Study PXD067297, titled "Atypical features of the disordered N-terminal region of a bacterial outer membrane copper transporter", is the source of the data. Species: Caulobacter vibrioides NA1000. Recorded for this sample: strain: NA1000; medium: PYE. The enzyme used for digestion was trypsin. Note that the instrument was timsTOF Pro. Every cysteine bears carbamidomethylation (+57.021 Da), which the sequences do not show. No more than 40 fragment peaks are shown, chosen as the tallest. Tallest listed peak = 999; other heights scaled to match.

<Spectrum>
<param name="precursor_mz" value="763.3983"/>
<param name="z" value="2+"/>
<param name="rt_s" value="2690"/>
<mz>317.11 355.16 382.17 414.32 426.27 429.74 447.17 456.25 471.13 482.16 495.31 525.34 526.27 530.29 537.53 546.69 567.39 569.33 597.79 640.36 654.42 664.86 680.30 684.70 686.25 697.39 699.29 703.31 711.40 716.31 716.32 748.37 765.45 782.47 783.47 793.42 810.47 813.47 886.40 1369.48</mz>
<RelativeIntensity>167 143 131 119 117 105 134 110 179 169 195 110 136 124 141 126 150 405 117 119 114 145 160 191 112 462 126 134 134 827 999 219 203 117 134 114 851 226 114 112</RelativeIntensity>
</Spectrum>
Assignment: VALLQDGIPLNDSGN [85%]; alternatively something else [15%]
Chemical formula: C65H108N18O24; Calculated monoisotopic mass: 1524.7784 Da; Explained intensity: 36%; Measured neutral mass: 1524.782 Da; Peptide ends: one end was not made by the enzyme; Order not shown by the fragments: V1-Q5, P9-N15
Matched peaks: 716.32 -> y7, 525.34 -> b5, 640.36 -> b6, 697.39 -> b7, 810.47 -> b8, 699.29 -> y7-NH3, 782.47 -> a8, 317.11 -> internal-NDS, 426.27 -> internal-ALLQ